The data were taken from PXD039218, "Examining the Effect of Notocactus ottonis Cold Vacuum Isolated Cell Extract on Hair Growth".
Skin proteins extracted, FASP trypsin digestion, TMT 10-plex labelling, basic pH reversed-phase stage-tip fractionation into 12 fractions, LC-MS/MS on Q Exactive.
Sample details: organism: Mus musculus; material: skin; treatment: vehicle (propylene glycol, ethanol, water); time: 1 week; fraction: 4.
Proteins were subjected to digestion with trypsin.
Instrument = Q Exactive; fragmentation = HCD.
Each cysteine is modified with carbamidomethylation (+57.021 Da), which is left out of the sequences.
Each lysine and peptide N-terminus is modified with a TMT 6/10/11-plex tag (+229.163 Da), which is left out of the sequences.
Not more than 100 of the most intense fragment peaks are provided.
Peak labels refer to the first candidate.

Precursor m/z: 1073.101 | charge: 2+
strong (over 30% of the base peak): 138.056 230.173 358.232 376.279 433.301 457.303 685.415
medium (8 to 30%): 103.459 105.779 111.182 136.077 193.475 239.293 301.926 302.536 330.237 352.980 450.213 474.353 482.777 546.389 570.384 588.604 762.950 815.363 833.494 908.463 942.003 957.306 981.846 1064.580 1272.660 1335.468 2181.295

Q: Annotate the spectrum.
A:
- y1+, 376.279
- y2+, 433.301
- y3+, 546.389
- b1+, 358.232
- b2+, 457.303
- b3+, 570.384
- b4+, 685.415
- b9+, 1272.660
- a1+, 330.237
- parent-NH3++, 1064.580
- whole tag, 230.173

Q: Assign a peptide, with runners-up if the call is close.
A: QVIDCQLADVNNLGK
Match probability: 0.99

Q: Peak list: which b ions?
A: b1, b2, b3, b4 and b9.